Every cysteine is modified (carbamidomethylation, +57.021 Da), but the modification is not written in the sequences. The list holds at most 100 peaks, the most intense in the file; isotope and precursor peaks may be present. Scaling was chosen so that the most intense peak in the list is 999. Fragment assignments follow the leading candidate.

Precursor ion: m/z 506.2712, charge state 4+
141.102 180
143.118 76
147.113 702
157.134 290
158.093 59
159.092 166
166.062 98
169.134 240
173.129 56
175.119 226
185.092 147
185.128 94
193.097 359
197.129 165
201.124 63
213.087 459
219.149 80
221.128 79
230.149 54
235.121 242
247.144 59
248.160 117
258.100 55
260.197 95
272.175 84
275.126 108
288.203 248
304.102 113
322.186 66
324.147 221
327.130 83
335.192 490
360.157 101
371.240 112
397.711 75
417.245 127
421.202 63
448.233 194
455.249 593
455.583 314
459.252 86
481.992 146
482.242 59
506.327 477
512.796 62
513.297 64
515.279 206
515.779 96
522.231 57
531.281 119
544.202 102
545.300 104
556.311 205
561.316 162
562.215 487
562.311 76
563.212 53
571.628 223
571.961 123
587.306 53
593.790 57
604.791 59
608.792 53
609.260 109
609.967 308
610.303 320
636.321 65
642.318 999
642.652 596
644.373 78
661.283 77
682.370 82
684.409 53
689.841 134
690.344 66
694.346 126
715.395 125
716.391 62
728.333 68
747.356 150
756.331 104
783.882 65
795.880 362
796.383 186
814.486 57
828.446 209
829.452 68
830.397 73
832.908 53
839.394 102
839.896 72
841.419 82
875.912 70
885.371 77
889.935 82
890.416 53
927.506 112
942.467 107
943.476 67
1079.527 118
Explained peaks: 175.119 y1, 288.203 y2, 417.245 y3, 545.300 y4, 644.373 y5, 715.395 y6, 814.486 y7, 185.128 b2, 1079.527 b9, 604.791 b10^2+, 689.841 b12^2+, 158.093 y1-NH3, 531.281 b9-H2O^2+, 157.134 a2, 690.344 b12^2+ isotope
Top candidate: ALEEETRIHEVAVQELR
Match confidence: 0.90
Mods: none
Chemical formula: C86H144N26O30
Calculated mass: 2021.0542 Da
Error: +0.8 ppm
Bond coverage: 9 of 16
From protein: Myosin heavy chain 14 (MYH14, A0AAA9S4Q7)
Residues: 1294-1310
Neutral mass: 2021.056 Da
Apparently also in the isolation window: YRSDSFENPVLQQHFR (4+), giving 322.186 y2, 522.231 b4, 587.306 y4, 609.260 b5, 756.331 b6, 828.446 y6, 885.371 b7

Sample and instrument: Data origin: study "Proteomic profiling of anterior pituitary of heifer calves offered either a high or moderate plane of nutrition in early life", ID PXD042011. The sample under study is from Bos taurus. Experimental condition: material: anterior pituitary; time: 21 weeks of age. The peptides come from proteins digested with trypsin. Recorded with HCD fragmentation (instrument: Q Exactive HF).